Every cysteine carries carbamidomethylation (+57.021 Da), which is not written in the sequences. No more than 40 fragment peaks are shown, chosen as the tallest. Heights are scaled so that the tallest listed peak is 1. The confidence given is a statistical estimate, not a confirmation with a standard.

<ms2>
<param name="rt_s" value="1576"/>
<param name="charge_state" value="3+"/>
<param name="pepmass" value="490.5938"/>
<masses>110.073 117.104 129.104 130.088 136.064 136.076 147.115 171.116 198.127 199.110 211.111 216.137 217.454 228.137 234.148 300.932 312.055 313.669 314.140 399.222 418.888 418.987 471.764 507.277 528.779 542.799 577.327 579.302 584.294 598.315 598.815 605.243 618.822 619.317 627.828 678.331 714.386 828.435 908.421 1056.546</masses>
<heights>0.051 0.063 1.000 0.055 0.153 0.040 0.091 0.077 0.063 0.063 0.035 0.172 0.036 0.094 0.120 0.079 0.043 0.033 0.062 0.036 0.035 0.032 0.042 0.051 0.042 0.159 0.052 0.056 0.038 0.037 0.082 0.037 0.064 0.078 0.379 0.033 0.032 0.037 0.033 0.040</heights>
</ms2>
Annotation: y1 = 147.115, y2 = 234.148, y5 = 577.327, y6 = 714.386, y7 = 828.435, y9 = 1056.546, y9++ = 528.779, y10++ = 579.302, y11++ = 627.828, y11+++ = 418.888, b2 = 216.137, b11++ = 618.822, y1-H2O = 129.104, y1-NH3 = 130.088, y11-NH3++ = 619.317, b2-H2O = 198.127, b2-NH3 = 199.110, internal PTD = 314.140, internal PTDLNH = 678.331, imm H = 110.073
Candidate: SKPTDLNHTEISK (90%)
PTMs: none
Molecular formula: C62H104N18O23
Cleavages seen: 8 of 12
Observed mass: 1468.760 Da
Peptide ends: one end was not made by the enzyme

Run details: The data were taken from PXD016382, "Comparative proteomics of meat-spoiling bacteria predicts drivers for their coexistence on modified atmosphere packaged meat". Protease: trypsin. Recorded with HCD fragmentation (instrument: Q Exactive HF-X).